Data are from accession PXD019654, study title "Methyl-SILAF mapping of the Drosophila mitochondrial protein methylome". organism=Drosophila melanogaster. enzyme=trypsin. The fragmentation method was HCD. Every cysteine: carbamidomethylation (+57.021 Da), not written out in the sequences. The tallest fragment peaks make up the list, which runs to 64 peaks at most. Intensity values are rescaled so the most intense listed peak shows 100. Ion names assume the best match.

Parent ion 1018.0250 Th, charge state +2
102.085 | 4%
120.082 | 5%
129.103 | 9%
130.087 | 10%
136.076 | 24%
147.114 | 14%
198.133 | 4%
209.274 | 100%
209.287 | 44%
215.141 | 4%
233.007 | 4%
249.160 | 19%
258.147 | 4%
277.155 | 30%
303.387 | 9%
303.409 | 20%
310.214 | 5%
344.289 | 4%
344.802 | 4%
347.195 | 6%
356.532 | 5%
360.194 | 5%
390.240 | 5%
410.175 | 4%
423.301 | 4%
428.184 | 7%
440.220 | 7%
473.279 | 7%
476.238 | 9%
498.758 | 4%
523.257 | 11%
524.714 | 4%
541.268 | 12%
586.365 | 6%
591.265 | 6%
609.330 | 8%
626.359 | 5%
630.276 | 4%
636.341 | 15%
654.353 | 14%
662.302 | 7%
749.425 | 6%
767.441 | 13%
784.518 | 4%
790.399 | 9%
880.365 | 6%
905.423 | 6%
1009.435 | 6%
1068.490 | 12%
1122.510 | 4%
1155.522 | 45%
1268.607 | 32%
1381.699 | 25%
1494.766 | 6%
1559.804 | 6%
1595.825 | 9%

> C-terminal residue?
Residue: lysine (K).

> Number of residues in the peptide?
Number of residues: 17.

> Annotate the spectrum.
y1-H2O 129.103; y1-NH3 130.087; imm(Y) 136.076; y1 147.114; internal-TL 215.141; a2 249.160; y2-H2O 258.147; b2 277.155; y3 347.195; internal-YYT-H2O 410.175; internal-YYT 428.184; b3 440.220; y4 476.238; b4-H2O 523.257; b4 541.268; y5 591.265; a5 626.359; b5-H2O 636.341; b5 654.353; y6 662.302; b6-H2O 749.425; b6 767.441; y7 790.399; y8 905.423; y9 1068.490; y10 1155.522; y11 1268.607; y12 1381.699; y13 1494.766; b13 1559.804; y14 1595.825

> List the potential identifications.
{"IYYTLLLSYDKADEAEK": 0.99}

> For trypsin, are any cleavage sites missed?
1, located after K11.